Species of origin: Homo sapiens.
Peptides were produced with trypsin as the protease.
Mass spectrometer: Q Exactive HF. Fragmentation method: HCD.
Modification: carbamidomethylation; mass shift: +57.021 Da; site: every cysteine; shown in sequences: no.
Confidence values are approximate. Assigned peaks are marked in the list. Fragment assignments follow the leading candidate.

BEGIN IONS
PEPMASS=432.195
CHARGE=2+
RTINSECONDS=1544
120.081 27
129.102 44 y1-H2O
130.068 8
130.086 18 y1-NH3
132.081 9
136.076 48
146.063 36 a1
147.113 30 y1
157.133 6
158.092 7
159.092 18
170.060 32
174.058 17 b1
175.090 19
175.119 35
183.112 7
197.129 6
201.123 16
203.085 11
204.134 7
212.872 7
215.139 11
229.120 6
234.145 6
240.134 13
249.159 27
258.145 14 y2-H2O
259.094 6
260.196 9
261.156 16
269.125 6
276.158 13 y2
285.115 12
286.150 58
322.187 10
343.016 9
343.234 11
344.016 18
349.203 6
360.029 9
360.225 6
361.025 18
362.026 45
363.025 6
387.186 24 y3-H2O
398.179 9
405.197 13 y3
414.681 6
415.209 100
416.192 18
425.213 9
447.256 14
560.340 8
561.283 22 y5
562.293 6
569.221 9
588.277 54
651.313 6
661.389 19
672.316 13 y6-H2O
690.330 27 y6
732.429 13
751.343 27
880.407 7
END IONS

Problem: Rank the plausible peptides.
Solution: (ac)-MEGVEEK
Reliability: near certain, 99%

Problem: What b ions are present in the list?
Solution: b1.

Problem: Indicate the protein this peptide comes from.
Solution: Large ribosomal subunit protein uL30 (RPL7, P18124), residues 1 to 7.

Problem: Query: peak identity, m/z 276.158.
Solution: It is y2 at m/z 276.158: the last 2 residues (EK), charge 1+.

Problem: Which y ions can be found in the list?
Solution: y1, y2, y3, y5 and y6.